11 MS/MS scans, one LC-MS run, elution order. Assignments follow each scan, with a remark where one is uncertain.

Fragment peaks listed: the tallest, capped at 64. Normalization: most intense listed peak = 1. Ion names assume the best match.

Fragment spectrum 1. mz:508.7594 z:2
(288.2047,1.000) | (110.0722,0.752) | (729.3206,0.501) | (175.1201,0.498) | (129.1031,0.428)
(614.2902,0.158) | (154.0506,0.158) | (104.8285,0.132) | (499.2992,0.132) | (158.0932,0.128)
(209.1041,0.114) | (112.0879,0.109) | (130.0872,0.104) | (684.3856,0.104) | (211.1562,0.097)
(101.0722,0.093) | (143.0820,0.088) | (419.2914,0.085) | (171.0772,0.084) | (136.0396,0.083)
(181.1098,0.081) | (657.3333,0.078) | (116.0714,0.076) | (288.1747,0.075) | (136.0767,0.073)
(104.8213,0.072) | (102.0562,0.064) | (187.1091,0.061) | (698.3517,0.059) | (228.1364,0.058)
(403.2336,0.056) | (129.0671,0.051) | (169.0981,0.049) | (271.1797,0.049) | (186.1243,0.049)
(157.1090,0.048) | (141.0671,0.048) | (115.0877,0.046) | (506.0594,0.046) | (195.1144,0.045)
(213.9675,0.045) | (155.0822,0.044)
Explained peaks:
102.0562  imm E
112.0879  imm R-NH3
157.1090  y1-H2O
158.0932  y1-NH3
175.1201  y1
271.1797  y2-NH3
288.2047  y2
403.2336  y3
614.2902  b5
729.3206  b6
Candidate: RVNEDDLR
Reliability: 50%

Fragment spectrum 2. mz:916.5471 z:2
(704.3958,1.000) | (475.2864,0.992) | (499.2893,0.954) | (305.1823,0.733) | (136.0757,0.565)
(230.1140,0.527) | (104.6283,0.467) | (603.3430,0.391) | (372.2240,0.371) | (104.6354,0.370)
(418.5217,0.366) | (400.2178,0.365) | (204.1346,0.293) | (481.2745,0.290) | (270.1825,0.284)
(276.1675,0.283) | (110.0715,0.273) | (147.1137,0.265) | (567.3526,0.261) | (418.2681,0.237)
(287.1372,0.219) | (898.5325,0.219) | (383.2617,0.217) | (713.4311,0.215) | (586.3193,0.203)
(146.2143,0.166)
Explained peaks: no ion series assigned
Candidate: unidentified

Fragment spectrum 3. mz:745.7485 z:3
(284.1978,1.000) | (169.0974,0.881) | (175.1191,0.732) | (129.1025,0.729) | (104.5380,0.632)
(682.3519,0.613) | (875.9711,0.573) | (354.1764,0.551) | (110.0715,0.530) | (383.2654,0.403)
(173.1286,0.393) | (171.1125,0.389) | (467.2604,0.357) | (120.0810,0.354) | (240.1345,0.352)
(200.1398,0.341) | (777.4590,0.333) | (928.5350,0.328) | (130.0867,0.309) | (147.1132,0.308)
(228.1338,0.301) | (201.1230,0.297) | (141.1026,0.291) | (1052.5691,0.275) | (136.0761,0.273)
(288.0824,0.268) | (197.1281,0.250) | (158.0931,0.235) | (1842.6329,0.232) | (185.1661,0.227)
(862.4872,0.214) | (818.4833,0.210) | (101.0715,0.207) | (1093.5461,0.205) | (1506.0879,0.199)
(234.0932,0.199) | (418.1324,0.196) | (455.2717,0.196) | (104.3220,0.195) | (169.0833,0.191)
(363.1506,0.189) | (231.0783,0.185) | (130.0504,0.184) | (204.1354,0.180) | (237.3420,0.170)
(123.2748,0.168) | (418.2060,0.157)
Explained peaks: no ion series assigned
Candidate: unknown

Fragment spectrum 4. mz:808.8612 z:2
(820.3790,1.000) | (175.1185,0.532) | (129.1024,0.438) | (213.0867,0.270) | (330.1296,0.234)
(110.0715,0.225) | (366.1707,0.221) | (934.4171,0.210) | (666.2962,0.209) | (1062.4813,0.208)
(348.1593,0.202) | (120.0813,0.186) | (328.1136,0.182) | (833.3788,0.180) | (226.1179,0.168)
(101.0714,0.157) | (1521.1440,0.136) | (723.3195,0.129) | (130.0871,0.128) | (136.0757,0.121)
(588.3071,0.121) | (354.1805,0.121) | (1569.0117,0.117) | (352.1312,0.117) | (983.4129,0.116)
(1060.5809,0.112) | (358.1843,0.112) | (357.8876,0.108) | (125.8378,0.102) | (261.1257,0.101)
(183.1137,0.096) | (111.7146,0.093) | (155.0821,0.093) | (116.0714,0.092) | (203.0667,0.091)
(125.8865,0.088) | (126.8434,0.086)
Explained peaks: no ion series assigned
Candidate: unknown

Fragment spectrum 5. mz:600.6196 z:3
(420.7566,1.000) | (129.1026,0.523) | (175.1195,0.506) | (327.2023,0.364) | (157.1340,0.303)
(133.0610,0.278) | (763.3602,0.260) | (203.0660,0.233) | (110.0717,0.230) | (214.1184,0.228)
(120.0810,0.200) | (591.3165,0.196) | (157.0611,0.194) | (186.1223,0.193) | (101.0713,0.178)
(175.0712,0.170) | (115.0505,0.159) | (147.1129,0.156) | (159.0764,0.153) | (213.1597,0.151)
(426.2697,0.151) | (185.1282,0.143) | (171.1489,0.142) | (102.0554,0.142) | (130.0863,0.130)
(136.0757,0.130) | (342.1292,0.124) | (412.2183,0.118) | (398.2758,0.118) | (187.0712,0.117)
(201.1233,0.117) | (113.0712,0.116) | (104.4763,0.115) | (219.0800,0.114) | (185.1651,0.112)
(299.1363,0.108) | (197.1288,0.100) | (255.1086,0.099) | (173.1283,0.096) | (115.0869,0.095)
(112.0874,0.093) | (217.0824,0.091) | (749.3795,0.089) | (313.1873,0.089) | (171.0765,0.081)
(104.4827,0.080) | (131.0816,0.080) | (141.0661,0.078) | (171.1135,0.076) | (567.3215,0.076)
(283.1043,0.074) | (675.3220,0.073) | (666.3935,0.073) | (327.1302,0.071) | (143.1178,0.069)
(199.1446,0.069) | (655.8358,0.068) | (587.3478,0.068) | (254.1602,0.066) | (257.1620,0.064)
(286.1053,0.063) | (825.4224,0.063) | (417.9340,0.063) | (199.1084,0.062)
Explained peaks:
102.0554  imm E
112.0874  imm R-NH3
175.0712  a2
175.1195  y1
203.0660  b2
257.1620  y2-NH3
286.1053  b3-H2O
342.1292  int(PED)
420.7566  y7(2+)
567.3215  int(PRAEL)
587.3478  y5
591.3165  y10(2+)
655.8358  y11(2+)
666.3935  int(PRAELV)
Candidate: SDTGEEPEDPRAELVR
Reliability: 90%
Modified residues: none
Molecular formula: C73H118N22O31
Theoretical neutral mass: 1798.8333 Da
Precursor mass error: +2.0 ppm
Explained intensity: 29%
Species: Bordetella bronchiseptica

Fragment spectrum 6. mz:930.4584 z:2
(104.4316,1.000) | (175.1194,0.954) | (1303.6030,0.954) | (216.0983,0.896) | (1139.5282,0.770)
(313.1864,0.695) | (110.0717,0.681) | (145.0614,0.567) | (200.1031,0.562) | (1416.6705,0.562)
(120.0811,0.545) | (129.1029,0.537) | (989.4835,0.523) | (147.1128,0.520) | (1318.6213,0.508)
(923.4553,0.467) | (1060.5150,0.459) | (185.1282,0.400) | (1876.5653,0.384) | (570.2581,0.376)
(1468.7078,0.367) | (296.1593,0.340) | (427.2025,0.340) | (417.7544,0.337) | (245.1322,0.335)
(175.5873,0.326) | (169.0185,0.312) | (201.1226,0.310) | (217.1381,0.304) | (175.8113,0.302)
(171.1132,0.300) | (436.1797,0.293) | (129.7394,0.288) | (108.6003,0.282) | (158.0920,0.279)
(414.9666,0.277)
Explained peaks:
158.0920  y1-NH3
175.1194  y1
200.1031  b2
296.1593  b3-NH3
313.1864  b3
427.2025  b4-NH3
989.4835  y10
1060.5150  y11
1303.6030  y14
1416.6705  y15
Candidate: QALMLGGEAGNVSGNANTR
Reliability: 90%
Modified residues: none
Molecular formula: C74H126N26O28S
Theoretical neutral mass: 1858.8956 Da
Precursor mass error: +3.6 ppm
Explained intensity: 33%
Species: Bordetella bronchiseptica

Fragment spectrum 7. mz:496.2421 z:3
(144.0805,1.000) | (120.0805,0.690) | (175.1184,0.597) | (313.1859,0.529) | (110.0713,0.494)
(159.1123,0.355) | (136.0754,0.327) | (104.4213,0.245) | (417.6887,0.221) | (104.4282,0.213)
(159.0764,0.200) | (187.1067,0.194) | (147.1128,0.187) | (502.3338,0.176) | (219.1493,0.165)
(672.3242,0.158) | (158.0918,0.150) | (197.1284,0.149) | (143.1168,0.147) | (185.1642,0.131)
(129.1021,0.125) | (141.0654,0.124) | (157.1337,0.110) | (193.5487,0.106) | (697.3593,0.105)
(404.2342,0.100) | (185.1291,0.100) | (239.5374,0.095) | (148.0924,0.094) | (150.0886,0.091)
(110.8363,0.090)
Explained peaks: no ion series assigned
Candidate: not identified

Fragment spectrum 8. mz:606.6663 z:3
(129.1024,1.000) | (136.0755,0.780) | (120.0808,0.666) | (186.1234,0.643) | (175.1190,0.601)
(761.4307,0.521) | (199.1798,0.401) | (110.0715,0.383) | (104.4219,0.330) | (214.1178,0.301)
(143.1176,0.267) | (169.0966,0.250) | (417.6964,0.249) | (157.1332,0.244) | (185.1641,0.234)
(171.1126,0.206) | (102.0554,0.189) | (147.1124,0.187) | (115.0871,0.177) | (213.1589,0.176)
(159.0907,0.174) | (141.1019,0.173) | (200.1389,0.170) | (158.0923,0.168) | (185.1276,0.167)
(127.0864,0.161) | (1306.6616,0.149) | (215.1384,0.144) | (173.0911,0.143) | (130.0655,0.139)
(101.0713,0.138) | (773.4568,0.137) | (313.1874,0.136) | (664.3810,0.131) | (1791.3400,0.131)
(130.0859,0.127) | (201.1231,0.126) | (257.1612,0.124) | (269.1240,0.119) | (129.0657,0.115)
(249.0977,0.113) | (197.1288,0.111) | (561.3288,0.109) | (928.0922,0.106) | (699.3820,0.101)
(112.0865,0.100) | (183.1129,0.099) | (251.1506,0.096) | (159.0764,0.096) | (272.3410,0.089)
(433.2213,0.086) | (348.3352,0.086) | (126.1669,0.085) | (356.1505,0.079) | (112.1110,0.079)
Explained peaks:
112.0865  imm R-NH3
136.0755  imm Y
158.0923  y1-NH3
175.1190  y1
186.1234  a2
214.1178  b2
257.1612  y2-NH3
313.1874  b3
664.3810  y5
761.4307  y6
1306.6616  y12
Candidate: NVVAKSLGSSNPYNLVR
Reliability: 90%
Modified residues: none
Molecular formula: C79H132N24O25
Theoretical neutral mass: 1816.9795 Da
Precursor mass error: -1.4 ppm
Explained intensity: 30%
Species: Bordetella bronchiseptica

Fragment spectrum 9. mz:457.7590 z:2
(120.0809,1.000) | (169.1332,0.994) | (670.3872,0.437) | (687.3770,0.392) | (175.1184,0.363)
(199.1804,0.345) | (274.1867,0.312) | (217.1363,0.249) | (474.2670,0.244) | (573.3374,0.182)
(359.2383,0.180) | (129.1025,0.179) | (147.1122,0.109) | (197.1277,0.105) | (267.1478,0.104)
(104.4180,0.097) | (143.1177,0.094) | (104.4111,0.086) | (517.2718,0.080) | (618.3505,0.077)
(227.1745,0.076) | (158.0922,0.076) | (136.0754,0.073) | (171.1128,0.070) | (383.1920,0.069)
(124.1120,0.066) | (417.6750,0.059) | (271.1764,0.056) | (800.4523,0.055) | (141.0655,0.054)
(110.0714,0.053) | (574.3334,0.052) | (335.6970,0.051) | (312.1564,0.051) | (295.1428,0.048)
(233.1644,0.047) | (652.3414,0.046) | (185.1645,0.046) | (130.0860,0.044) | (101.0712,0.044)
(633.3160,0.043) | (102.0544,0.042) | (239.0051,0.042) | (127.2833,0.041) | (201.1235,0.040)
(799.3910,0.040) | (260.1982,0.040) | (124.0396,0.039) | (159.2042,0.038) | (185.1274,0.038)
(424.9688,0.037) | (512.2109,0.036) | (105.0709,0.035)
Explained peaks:
158.0922  y1-NH3
175.1184  y1
217.1363  a2
271.1764  y2-NH3
312.1564  int(PVD)
335.6970  y6(2+)
359.2383  y3
383.1920  int(PVDA)
474.2670  y4
573.3374  y5
670.3872  y6
Candidate: LMPVDALR
Reliability: 95%
Modified residues: none
Molecular formula: C40H71N11O11S
Theoretical neutral mass: 913.5055 Da
Precursor mass error: -2.3 ppm
Explained intensity: 27%
Species: Bordetella bronchiseptica

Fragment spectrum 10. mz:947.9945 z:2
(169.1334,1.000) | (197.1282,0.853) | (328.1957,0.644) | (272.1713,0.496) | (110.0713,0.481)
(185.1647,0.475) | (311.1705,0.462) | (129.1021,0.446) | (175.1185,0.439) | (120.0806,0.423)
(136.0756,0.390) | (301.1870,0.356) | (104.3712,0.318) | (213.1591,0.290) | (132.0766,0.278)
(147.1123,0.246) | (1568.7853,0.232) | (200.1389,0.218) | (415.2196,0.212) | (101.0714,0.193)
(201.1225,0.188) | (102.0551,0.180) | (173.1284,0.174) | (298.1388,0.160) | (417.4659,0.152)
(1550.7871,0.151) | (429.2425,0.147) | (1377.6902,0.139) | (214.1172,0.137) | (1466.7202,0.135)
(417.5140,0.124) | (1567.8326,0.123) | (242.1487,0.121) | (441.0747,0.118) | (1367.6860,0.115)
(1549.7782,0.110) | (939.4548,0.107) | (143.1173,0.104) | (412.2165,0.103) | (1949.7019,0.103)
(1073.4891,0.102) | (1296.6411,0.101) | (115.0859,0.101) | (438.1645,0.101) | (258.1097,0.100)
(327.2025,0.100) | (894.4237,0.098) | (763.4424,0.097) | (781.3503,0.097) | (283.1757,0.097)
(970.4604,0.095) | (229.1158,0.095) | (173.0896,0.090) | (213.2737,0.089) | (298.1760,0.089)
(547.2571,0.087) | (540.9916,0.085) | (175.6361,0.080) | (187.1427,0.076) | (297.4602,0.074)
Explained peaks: no ion series assigned
Candidate: unknown

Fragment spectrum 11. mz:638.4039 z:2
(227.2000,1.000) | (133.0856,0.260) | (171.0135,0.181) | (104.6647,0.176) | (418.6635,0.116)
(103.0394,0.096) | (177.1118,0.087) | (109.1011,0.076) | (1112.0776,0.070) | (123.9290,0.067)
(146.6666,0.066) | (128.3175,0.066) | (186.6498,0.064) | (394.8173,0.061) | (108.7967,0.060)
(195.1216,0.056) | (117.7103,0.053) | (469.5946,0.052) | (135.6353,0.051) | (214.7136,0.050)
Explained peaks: no ion series assigned
Candidate: unknown

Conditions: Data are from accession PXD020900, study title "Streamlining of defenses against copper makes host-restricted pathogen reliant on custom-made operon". Material from Bordetella bronchiseptica was analysed. Experimental condition: material: cells; medium: Stainer-Scholte medium. The digesting enzyme was trypsin. Instrument: Q Exactive.